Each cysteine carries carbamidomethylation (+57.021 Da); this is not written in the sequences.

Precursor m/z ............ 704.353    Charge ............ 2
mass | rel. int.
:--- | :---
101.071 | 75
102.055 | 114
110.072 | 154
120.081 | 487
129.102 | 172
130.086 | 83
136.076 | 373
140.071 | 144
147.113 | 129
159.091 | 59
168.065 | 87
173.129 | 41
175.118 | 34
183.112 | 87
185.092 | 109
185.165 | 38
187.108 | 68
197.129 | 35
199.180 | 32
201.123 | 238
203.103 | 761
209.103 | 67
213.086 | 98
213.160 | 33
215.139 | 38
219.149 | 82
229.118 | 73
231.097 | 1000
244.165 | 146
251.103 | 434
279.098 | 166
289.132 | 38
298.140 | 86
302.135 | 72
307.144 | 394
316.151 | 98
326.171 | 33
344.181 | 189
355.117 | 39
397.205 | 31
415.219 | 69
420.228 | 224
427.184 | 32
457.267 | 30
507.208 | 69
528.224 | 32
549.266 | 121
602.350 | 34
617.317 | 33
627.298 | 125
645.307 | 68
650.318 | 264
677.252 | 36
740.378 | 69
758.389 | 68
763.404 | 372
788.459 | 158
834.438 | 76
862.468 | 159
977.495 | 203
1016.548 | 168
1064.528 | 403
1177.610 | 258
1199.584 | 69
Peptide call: TELSDVLTEICK
P(correct): 0.99
Mods: only the fixed ones; Chemical formula: C59H102N14O23S; Matched intensity: 66%; Backbone bonds with an ion: 10 of 11; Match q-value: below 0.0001; Precursor neutral mass: 1406.691 Da
Assigned peaks: 102.055 (Imm-E), 129.102 (y1-18), 130.086 (y1-17), 147.113 (y1), 173.129 (int LS-28), 183.112 (int LS-18), 185.165 (int VL-28), 197.129 (int LT-18), 201.123 (int LS), 203.103 (a2), 213.086 (b2-18), 213.160 (int VL), 215.139 (int LT), 231.097 (b2), 289.132 (y2-18), 298.140 (int LSD-18), 302.135 (int SDV), 307.144 (y2), 316.151 (int LSD), 326.171 (b3-18), 344.181 (b3), 415.219 (int LSDV), 420.228 (y3), 457.267 (int LTEI), 528.224 (b5-18), 549.266 (y4), 617.317 (a6), 627.298 (b6-18), 645.307 (b6), 650.318 (y5), 740.378 (b7-18), 758.389 (b7), 763.404 (y6), 862.468 (y7), 977.495 (y8), 1064.528 (y9), 1177.610 (y10)

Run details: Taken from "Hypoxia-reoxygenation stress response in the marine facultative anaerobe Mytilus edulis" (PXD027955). Organism(s): Mytilus edulis. Digestive gland mitochondria; Pro-Q Diamond phosphoprotein enrichment; short SDS-PAGE, in-gel reduction, alkylation, trypsin digestion, StageTip cleanup; nano-LC reversed phase ESI-MS/MS on Q Exactive Plus, label-free. Recorded for this sample: material: digestive gland mitochondria; extract: phosphoprotein enrichment; treatment: hypoxia-reoxygenation (10 min anoxia, 15 min reoxygenation). Cleaved with trypsin.